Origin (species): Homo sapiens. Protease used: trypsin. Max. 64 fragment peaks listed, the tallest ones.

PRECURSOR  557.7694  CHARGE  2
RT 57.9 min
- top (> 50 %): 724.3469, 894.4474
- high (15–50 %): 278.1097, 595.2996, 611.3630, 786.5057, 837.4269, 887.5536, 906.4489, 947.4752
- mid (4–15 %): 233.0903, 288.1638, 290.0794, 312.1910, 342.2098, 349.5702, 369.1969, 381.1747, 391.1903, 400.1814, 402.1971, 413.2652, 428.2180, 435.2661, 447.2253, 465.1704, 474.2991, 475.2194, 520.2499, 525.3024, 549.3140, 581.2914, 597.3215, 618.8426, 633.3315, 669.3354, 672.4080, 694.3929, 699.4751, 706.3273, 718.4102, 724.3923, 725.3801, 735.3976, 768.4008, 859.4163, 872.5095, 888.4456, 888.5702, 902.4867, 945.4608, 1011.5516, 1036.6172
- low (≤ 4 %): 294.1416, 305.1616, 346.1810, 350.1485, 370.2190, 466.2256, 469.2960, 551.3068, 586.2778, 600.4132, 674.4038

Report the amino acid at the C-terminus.
R, arginine.

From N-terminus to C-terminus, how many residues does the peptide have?
It has 8 residues.

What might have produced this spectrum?
(cam)-YGLEC(cam)LFR - 85%; none of these - 15%

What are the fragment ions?
  894.4474 y7
  724.3469 y5
  837.4269 y6
  595.2996 y4
  278.1097 b2
  435.2661 y3
  290.0794 EC(cam) internal
  391.1903 b3
  520.2499 b4
  706.3273 y5-H2O
  305.1616 y2-NH3

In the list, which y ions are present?
y3, y4, y5, y6 and y7.

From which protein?
La-related protein 1B (LARP1B, Q659C4), residues 771 to 778 (not unique: other genes encoding it, 1).

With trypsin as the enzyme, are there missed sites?
No missed sites.

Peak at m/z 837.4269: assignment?
The annotation at m/z 837.4269 is y6, which stands for the last 6 residues (LECLFR), charge 1+.